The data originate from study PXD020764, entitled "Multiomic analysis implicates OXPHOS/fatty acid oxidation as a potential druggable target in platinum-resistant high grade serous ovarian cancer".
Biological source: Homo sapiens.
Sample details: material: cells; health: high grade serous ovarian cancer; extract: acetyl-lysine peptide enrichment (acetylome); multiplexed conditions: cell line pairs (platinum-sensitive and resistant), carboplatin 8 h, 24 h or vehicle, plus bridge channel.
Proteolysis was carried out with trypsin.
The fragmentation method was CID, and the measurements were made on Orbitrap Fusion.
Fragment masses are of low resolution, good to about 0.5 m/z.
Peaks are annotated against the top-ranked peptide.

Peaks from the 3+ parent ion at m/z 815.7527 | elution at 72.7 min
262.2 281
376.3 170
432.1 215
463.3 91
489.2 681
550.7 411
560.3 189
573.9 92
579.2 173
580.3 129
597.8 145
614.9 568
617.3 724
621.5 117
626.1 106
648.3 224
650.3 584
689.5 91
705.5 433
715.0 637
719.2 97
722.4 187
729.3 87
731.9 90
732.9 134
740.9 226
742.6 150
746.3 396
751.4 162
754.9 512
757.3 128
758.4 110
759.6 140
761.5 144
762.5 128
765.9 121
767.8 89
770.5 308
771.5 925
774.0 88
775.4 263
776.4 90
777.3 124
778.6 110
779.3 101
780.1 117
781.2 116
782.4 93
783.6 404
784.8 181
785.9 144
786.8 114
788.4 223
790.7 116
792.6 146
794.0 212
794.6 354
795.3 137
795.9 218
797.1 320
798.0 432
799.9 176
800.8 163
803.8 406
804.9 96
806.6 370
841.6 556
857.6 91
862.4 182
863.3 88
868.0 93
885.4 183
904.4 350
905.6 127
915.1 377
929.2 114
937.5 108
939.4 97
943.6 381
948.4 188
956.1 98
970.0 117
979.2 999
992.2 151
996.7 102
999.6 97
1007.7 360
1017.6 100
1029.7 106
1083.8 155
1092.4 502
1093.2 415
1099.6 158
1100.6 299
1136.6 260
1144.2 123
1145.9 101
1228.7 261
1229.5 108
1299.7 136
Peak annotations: 262.2 y2, 432.1 y3, 489.2 y4, 560.3 y5, 573.9 y11(2+), 614.9 b12(2+), 617.3 y6, 650.3 b13(2+), 715.0 b14(2+), 746.3 y7, 770.5 b6, 771.5 b15(2+), 794.6 y17(2+), 841.6 b17-H2O(2+), 857.6 b7, 904.4 y9, 905.6 y9 13C, 915.1 b18(2+), 943.6 b19(2+), 979.2 b20(2+), 1007.7 b21(2+), 1017.6 y10, 1092.4 b22(2+), 1100.6 b10, 1228.7 b12, 1299.7 b13
Proposed sequence: [TMT6plex]-GPADSLSTAAGAAELSAEGAGK[Acetyl]SR
Match confidence: very strong, 99%
Formula: C98[13C]4H170N29[15N]O39 | Bond coverage: 13 of 23 | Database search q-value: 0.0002 | Protein match: Interferon regulatory factor 2-binding protein 2 (IRF2BP2, Q7Z5L9) | Observed mass: 2444.236 Da